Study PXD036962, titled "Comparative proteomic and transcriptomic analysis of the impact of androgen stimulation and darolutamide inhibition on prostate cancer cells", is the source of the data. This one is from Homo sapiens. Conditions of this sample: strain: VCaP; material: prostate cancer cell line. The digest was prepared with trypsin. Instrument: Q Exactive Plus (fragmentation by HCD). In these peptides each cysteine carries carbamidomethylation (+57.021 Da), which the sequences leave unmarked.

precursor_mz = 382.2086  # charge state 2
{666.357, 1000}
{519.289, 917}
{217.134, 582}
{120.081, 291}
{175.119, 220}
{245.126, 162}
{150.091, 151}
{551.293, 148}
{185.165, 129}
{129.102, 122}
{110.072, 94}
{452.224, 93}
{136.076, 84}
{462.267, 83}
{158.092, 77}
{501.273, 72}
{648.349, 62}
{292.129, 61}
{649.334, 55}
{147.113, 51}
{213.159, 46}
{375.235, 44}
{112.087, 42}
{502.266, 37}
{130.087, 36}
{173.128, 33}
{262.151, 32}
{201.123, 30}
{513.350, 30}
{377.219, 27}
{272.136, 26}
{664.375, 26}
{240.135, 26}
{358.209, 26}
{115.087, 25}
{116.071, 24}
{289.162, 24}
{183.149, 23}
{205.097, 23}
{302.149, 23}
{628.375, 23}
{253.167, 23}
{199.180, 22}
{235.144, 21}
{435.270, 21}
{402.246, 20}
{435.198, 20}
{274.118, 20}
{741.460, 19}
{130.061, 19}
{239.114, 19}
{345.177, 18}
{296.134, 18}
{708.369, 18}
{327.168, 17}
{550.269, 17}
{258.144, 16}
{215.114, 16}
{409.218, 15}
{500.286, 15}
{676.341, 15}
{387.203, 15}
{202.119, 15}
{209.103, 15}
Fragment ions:
112.087: R-NH3 immonium
120.081: F immonium
158.092: y1-NH3
173.128: internal SI-CO
175.119: y1
201.123: internal SI
205.097: internal FG
217.134: a2
240.135: internal GSI-H2O
245.126: b2
258.144: internal GSI
262.151: y2
274.118: internal FGS-H2O
292.129: internal FGS
302.149: b3
345.177: internal GSIS
358.209: y3-NH3
375.235: y3
462.267: y4
501.273: y5-H2O
502.266: b5
519.289: y5
648.349: y6-H2O
649.334: y6-NH3
666.357: y6
Possible sequences:
1. PFGSISR, very high
Formula: C34H54N10O10 | Theoretical neutral mass: 762.4024 Da | Error: +0.3 ppm | Explained intensity: 72% | Bond coverage: 6 of 6